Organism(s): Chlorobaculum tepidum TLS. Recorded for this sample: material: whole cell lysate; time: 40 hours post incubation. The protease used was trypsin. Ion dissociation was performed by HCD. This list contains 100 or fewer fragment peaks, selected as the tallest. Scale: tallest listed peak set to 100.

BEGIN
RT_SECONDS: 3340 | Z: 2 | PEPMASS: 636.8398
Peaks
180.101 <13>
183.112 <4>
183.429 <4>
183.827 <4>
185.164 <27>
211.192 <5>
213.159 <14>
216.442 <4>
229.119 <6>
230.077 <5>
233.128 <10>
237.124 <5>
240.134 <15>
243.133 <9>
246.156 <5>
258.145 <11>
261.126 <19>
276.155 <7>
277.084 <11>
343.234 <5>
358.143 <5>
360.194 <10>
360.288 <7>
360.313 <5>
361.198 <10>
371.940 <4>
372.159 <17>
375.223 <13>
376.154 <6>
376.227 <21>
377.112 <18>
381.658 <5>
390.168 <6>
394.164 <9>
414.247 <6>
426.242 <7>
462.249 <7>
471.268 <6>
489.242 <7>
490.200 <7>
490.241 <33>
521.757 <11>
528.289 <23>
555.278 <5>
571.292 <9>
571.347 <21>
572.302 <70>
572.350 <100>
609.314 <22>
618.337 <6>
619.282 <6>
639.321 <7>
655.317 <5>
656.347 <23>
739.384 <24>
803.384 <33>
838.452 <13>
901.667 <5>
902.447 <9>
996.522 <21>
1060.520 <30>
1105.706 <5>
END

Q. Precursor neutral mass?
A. Subtract 1.00728 from the m/z and multiply the result by 2: 1271.665 Da.

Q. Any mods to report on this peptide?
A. Yes, this peptide has oxidation on M6.

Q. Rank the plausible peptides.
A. LVGTVM[Oxidation]QGGPAAR
Assignment confidence: very high

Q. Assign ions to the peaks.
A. {"185.164": "a2", "213.159": "b2", "240.134": "int(PAA)", "246.156": "y2", "258.145": "int(VGT)", "414.247": "y4", "471.268": "y5", "521.757": "y11-H2O^2", "528.289": "y6", "571.292": "y12-H2O^2", "639.321": "y7-NH3", "656.347": "y7", "739.384": "y8-CH4SO", "803.384": "y8", "838.452": "y9-CH4SO", "902.447": "y9", "996.522": "y11-CH4SO", "1060.520": "y11"}